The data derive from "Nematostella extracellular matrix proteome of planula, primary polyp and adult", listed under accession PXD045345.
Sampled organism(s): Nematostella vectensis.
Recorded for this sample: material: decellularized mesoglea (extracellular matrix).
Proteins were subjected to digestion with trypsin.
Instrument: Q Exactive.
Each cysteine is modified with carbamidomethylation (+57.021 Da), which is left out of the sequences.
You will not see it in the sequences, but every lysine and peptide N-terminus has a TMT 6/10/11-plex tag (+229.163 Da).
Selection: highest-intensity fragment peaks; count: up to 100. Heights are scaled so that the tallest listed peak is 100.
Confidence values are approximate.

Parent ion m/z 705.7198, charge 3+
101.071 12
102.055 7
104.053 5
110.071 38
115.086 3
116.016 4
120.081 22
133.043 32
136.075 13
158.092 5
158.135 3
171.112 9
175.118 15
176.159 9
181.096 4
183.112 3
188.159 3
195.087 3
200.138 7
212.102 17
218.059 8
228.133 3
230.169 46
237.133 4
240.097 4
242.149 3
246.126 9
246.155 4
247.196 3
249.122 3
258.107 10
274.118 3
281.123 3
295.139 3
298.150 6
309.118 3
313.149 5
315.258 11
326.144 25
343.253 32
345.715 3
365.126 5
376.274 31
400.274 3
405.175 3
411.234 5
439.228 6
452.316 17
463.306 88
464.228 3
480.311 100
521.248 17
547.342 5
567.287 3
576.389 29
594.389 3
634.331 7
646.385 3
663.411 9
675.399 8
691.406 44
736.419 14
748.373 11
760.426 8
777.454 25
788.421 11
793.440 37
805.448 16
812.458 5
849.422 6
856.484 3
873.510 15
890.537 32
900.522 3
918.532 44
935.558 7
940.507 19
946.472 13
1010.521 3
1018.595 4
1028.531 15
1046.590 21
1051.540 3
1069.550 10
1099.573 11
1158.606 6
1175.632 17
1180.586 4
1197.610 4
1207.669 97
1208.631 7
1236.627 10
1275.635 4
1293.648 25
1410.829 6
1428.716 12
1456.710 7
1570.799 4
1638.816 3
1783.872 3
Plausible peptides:
  LHPNNIQEFGCISK [very strong, 99%]
Mass error: +1.3 ppm; Intensity explained: 67%; Bonds covered: 12 of 13; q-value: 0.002; From protein: Tetraspanin (NEMVEDRAFT_v1g36017, A7RLI5); Observed mass: 2114.138 Da; Residues the ladder does not order: P3-N4
Peaks accounted for: 480.311 b2 | 463.306 y2 | 230.169 whole tag | 918.532 b6 | 691.406 b4 | 110.071 Imm-H | 793.440 y5 | 343.253 b1 | 890.537 a6 | 133.043 Imm-C(cam) | 376.274 y1 | 576.389 y3 | 326.144 internal-PNN | 777.454 a5 | 120.081 Imm-F | 1046.590 b7 | 940.507 y6 | 1175.632 b8 | 452.316 a2 | 212.102 internal-PN | 805.448 b5 | 736.419 y4 | 101.071 Imm-Q | 788.421 b5-17 | 315.258 a1 | 1069.550 y7 | 258.107 internal-QE | 246.126 internal-CI-28 | 663.411 a4 | 218.059 internal-GC | 102.055 Imm-E | 200.138 internal-NI-28 | 1158.606 b8-17 | 439.228 internal-PNNI | 365.126 internal-FGC | 1018.595 a7 | 1180.586 y8-17 | 1197.610 y8 | 240.097 internal-QE-18 | 228.133 internal-NI | 274.118 internal-CI | 405.175 internal-QEF | 242.149 internal-IQ | 900.522 b6-18 | 567.287 internal-PNNIQ | 1051.540 y7-18